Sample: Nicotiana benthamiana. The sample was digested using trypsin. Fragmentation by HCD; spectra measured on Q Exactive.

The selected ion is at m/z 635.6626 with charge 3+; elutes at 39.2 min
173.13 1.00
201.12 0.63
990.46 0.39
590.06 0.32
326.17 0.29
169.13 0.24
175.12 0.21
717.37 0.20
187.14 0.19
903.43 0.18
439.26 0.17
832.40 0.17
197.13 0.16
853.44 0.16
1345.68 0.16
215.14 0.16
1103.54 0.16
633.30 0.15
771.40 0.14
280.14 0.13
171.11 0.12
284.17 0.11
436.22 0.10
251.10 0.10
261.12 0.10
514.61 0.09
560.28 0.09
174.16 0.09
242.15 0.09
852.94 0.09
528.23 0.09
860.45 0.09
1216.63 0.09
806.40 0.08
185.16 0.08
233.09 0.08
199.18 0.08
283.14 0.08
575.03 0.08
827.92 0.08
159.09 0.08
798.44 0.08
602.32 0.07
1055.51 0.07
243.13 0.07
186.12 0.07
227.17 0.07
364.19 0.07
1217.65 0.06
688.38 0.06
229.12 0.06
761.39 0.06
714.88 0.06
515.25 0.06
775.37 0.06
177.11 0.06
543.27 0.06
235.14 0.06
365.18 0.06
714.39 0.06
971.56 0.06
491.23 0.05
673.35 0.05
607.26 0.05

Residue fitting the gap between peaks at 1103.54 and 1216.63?
Delta = 113.09; match: leucine or isoleucine (L/I) (residue mass 113.08).

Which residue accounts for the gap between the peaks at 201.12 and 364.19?
A gap of 163.07 fits tyrosine (Y), residue mass 163.06.

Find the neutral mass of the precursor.
In daltons, 1903.966, from (m/z − 1.00728) × 3.

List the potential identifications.
TVYPVELLSADGVNYHK
Match probability: 0.99
Alternative assignments: nothing close

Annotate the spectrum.
internal PV-CO (169.13), a2 (173.13), internal PV (197.13), internal LL-CO (199.18), b2 (201.12), internal EL-CO (215.14), internal LL (227.17), internal VE (229.12), internal EL (243.13), internal YP (261.12), y2 (284.17), internal PVE (326.17), b3 (364.19), internal PVEL (439.26), y14^3 (514.61), y10-H2O^2 (543.27), y12^2 (673.35), y6 (717.37), y14^2 (771.40), y7 (832.40), y15^2 (852.94), y15^2+i (853.44), y8 (903.43), y9 (990.46), y10 (1103.54), y11 (1216.63), y12 (1345.68)